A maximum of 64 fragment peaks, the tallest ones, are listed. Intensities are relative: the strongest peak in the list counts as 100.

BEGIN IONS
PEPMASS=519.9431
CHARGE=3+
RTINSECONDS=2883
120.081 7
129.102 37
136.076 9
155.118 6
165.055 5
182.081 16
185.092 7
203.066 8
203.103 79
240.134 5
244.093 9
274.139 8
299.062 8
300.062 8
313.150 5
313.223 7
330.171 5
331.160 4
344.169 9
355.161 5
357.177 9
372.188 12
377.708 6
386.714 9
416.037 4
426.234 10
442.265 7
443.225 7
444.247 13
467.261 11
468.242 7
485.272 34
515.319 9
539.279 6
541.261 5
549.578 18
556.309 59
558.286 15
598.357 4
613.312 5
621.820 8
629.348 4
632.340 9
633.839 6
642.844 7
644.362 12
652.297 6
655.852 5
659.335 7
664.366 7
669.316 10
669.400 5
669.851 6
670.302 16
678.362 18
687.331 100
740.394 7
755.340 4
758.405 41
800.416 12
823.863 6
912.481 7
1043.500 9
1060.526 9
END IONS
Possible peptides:
1. SDKLNEINEKIAPS, 0.99
PTMs: none | Molecular formula: C66H112N18O25 | Mass error: +1.8 ppm | Source protein: Carbamoyl-phosphate synthase [ammonia], mitochondrial (CPS1, P31327) | Protein's organism: Homo sapiens
Fragment matches: 203.10 -> y2+; 274.14 -> y3+; 515.32 -> y5+; 644.36 -> y6+; 758.41 -> y7+; 203.07 -> b2+; 331.16 -> b3+; 444.25 -> b4+; 558.29 -> b5+; 687.33 -> b6+; 344.17 -> b6++; 800.42 -> b7+; 1043.50 -> b9+; 642.84 -> b11++; 678.36 -> b12++; 185.09 -> y2-H2O+; 740.39 -> y7-H2O+; 313.15 -> b3-H2O+; 426.23 -> b4-H2O+; 541.26 -> b5-NH3+; 669.32 -> b6-H2O+; 670.30 -> b6-NH3+; 633.84 -> b11-H2O++; 669.85 -> b12-NH3++; 659.34 -> a6+; 244.09 -> internal-NE; 313.22 -> internal-KIA; 357.18 -> internal-LNE; 372.19 -> internal-NEK; 442.27 -> internal-EKIA; 485.27 -> internal-KLNE

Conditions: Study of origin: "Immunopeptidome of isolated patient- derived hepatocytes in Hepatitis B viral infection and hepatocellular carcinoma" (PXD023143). Sampled organism(s): Homo sapiens. Recorded for this sample: extract: HLA-I bound peptides (immunoprecipitation). Was there a digestion step? No, the peptides were measured without protease treatment. Fragmentation by HCD; spectra measured on Orbitrap Fusion Lumos.